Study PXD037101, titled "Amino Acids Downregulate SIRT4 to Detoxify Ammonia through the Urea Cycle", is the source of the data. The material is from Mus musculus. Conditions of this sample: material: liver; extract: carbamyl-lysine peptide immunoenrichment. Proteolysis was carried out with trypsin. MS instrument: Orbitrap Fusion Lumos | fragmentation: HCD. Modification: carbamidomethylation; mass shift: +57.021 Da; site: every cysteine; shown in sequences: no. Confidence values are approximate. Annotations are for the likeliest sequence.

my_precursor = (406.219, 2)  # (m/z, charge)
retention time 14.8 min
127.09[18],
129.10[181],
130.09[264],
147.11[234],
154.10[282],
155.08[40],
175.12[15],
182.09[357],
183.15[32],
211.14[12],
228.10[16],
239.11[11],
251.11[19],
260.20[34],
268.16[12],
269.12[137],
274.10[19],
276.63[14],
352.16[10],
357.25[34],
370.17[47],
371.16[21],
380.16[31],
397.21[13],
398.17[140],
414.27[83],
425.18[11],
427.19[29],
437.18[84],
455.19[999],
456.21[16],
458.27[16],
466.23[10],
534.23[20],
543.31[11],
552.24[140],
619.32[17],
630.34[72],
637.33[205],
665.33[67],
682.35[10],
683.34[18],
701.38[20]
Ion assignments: y1 +K (147.11), y2 +L (260.20), y3 +P (357.25), b4 (455.19), b5 +P (552.24), b6 +L (665.33), y1-18 (129.10), y1-17 (130.09), b4-18 (437.18), b5-18 (534.23), a4 (427.19), a6 (637.33), internal-PL-28 (183.15), internal-PL (211.14)
Candidates, best first: {"ENNPPLK": "40%"}